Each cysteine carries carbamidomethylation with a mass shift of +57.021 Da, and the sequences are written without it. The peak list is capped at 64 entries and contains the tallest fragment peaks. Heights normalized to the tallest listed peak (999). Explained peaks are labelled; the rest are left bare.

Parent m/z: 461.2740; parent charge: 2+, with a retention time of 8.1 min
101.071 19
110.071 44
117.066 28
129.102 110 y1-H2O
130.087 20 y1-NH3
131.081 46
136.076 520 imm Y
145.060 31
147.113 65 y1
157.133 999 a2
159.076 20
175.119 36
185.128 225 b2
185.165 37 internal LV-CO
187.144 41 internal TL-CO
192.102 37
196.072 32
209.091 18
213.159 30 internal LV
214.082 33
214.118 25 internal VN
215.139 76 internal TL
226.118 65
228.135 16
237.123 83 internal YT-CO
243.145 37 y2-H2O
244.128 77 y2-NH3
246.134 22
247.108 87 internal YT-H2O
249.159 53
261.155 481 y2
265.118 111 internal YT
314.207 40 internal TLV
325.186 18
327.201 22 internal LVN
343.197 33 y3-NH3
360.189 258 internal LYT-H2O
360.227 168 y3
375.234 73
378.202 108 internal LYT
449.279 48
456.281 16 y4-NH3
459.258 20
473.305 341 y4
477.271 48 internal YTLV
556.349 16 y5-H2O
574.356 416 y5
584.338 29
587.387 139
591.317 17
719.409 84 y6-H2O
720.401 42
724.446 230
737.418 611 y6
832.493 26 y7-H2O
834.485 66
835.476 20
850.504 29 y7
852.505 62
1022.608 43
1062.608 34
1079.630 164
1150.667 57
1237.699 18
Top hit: ALYTLVNK
How sure: 99%
PTMs: none; Molecular formula: C43H72N10O12; Monoisotopic mass: 920.5331 Da; Error: +0.4 ppm; Bonds covered: 7 of 7; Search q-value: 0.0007; Observed mass: 920.533 Da; Order not fixed by the main ion series: none

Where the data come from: Protease used: trypsin. Instrument of acquisition: Orbitrap Fusion Lumos.